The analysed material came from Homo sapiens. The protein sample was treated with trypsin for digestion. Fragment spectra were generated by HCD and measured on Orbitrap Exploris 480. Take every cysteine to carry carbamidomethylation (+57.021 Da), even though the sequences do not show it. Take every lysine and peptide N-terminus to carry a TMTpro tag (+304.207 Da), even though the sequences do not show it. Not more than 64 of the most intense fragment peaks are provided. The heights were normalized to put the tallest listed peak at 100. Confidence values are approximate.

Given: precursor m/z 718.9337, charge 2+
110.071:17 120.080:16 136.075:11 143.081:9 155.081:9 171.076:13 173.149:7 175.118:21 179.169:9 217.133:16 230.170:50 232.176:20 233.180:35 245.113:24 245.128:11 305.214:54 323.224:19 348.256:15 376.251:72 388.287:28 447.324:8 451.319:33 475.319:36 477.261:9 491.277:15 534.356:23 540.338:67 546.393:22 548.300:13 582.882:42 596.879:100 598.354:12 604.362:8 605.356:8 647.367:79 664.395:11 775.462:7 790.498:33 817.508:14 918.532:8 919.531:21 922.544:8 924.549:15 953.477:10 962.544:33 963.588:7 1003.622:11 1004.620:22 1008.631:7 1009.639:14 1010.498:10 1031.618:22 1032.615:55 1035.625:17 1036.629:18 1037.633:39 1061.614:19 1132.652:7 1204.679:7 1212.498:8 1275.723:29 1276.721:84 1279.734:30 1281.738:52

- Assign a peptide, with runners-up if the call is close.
  AVGDKLPE
Estimated probability: 0.95

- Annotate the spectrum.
  y2 (245.11), y4 (790.50), y6 (962.54), y7 (1061.61), b1 (376.25), b2 (475.32), b4 (647.37), b5^2+ (540.34), b6^2+ (596.88), a1 (348.26), a2 (447.32), int GDK (605.36), whole tag (305.21)

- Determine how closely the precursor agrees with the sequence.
  From the calculated m/z, 718.9339, an error of -0.2 ppm follows.

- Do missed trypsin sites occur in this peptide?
  The number of missed sites is 1: after K5.

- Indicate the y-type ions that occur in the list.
  y2, y4, y6 and y7.

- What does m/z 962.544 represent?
  What appears at m/z 962.544 is y6, namely the last 6 residues (GDKLPE), charge 1+.